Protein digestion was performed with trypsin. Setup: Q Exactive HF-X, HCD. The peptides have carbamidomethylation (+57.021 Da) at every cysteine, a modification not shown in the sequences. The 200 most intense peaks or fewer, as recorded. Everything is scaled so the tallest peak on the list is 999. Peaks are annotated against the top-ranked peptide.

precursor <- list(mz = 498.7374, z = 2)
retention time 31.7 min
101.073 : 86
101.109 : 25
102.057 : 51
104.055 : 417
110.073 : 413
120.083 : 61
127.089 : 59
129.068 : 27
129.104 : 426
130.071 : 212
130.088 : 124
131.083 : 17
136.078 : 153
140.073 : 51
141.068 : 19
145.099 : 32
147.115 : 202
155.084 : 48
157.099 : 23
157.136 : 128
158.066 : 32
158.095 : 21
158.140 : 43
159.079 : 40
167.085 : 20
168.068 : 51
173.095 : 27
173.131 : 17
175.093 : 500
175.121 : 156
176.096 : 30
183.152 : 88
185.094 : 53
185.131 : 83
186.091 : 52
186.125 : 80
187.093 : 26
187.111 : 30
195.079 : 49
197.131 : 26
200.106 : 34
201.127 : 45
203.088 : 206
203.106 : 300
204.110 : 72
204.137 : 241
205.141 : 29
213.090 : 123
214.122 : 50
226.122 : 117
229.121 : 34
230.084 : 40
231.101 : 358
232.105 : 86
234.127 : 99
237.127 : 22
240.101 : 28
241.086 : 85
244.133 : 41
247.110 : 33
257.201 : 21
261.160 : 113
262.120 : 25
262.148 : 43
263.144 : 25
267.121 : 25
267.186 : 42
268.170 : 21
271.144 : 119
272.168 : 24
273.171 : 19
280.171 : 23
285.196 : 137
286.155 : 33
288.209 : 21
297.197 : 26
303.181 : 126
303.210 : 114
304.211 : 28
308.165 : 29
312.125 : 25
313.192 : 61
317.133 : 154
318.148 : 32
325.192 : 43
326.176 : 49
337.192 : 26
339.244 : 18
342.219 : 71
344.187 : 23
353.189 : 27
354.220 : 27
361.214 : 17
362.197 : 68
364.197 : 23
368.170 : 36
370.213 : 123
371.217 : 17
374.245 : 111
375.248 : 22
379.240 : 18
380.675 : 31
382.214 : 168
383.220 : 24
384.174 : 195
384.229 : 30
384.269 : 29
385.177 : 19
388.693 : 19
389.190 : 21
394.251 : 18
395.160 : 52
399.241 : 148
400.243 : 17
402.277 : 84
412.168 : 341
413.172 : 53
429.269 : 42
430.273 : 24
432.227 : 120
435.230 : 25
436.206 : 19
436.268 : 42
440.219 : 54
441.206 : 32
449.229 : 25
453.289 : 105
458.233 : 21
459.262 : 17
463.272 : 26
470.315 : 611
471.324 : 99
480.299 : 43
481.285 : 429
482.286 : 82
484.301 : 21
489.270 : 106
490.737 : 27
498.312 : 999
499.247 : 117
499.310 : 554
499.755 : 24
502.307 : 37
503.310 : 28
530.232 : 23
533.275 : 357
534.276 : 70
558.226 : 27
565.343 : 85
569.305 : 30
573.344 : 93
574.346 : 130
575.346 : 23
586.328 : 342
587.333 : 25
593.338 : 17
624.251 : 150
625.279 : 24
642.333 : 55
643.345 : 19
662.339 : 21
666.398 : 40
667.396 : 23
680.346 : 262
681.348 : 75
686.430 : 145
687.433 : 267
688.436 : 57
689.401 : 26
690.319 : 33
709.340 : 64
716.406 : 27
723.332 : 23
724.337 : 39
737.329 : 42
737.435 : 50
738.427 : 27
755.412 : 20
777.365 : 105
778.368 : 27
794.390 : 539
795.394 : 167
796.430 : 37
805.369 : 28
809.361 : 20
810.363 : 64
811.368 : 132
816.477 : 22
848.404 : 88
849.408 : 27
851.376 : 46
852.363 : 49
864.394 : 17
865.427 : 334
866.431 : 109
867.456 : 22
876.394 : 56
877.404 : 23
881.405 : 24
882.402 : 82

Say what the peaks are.
175.12  y1 +R
303.18  y2 +Q
432.23  y3 +E
533.28  y4 +T
680.35  y5 +F
794.39  y6 +N
865.43  y7 +A
203.09  b2 +MA
317.13  b3 +N
158.10  y1-NH3
286.16  y2-NH3
662.34  y5-H2O
777.37  y6-NH3
388.69  y6-H2O(2+)
389.19  y6-NH3(2+)
848.40  y7-NH3
175.09  a2
101.07  immonium Q
102.06  immonium E
104.06  immonium M
120.08  immonium F
176.10  a2 isotope
534.28  y4 isotope
681.35  y5 isotope
778.37  y6-NH3 isotope
795.39  y6 isotope
849.41  y7-NH3 isotope
866.43  y7 isotope

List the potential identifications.
MANFTEQR (0.99)

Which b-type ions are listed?
b2 and b3.

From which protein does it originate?
UDP-N-acetylenolpyruvoylglucosamine reductase (murB, A0A2X0PYL0, Brochothrix thermosphacta), residues 207 to 214.

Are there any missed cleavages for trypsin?
None present.

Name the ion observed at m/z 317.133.
m/z 317.133 is b3: the first 3 residues (MAN), charge 1+.